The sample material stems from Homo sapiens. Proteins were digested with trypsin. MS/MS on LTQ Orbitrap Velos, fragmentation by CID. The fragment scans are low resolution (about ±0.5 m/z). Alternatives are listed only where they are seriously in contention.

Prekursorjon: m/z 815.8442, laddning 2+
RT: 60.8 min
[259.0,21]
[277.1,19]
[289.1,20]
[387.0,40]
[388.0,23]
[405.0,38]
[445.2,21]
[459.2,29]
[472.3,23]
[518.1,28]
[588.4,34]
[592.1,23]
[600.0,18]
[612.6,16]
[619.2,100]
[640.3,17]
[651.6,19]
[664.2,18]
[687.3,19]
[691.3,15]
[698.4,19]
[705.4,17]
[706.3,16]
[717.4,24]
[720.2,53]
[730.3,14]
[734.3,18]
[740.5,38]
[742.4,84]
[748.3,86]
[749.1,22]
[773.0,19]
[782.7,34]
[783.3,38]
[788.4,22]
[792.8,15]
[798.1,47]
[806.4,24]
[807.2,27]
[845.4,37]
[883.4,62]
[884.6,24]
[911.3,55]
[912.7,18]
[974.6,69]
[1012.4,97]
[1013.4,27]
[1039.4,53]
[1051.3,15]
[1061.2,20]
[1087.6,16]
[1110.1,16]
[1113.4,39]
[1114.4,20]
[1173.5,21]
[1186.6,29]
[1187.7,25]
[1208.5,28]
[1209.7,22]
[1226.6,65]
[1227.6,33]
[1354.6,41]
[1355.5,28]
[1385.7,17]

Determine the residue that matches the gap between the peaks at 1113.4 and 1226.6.
The residue mass of leucine or isoleucine (L/I) is 113.1, which matches the gap of 113.2.

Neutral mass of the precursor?
1629.674 Da, found by subtracting 1.00728 from the m/z and multiplying the difference by 2.

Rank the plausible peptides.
{"SDLEM(ox)QYETLQEE": "99%"}

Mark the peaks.
y2 = 277.1, y3 = 405.0, y4 = 518.1, y5 = 619.2, y6 = 748.3, y7 = 911.3, y8 = 1039.4, y9 = 1186.6, b4 = 445.2, b5 = 592.1, b6 = 720.2, b7 = 883.4, b8 = 1012.4, b9 = 1113.4, b10 = 1226.6, b11 = 1354.6, y2-H2O = 259.0, y6-H2O = 730.3, b10-H2O = 1208.5, b7 isotope = 884.6, b8 isotope = 1013.4, b9 isotope = 1114.4, y9 isotope = 1187.7, b10 isotope = 1227.6, b11 isotope = 1355.5

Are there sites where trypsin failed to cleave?
Missed cleavages: none.